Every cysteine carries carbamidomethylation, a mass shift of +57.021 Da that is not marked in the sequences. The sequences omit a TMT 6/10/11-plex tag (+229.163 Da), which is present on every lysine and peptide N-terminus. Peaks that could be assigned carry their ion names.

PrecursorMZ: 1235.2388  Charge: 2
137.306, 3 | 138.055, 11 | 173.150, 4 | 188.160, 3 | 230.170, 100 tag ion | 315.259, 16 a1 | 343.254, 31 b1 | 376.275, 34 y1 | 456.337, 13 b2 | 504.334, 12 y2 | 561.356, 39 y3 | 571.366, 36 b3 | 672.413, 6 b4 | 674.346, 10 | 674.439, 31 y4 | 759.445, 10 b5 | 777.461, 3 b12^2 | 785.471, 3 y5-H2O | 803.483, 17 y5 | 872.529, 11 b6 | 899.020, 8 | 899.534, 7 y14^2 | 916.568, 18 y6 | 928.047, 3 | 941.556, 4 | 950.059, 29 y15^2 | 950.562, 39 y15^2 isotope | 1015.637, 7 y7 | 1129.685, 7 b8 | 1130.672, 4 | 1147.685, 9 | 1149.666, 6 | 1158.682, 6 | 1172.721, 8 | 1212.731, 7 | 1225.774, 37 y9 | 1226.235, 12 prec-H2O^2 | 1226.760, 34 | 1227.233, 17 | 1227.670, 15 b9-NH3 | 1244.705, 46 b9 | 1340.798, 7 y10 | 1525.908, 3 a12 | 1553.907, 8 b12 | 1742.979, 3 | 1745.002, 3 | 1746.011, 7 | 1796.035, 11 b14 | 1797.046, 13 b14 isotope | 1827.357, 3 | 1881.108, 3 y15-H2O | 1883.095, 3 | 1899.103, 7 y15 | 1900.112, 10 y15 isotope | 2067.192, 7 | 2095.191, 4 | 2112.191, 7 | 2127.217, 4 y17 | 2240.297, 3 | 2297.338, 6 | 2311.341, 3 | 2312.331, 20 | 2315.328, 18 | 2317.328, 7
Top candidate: IIDTSLTRDPLVIELGQK (prob. 99%)
Modified residues: only the fixed ones
Formula: C105[13C]8H195N25[15N]2O33
Error: +0.4 ppm
Intensity explained: 73%
Cleavages seen: 15 of 17
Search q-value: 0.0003
Source protein: Peptidyl-prolyl cis-trans isomerase FKBP11 (FKBP11, Q9NYL4)
Position in protein: 73-90
Species: Homo sapiens
Measured neutral mass: 2468.463 Da
Order not shown by the fragments: T7-R8, P10-L11

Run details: Species: Homo sapiens. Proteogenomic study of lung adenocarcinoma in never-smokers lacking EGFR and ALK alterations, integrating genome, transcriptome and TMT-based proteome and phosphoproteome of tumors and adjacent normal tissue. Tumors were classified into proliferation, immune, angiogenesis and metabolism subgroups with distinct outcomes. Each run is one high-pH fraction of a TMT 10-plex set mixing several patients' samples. Sample conditions: material: lung tissue; clinical group: never-smoker lung adenocarcinoma without EGFR or ALK alteration; extract: tryptic peptides, high-pH reversed-phase fraction, global proteome; fraction: 8. The digest was prepared with trypsin. Instrument: Q Exactive, HCD.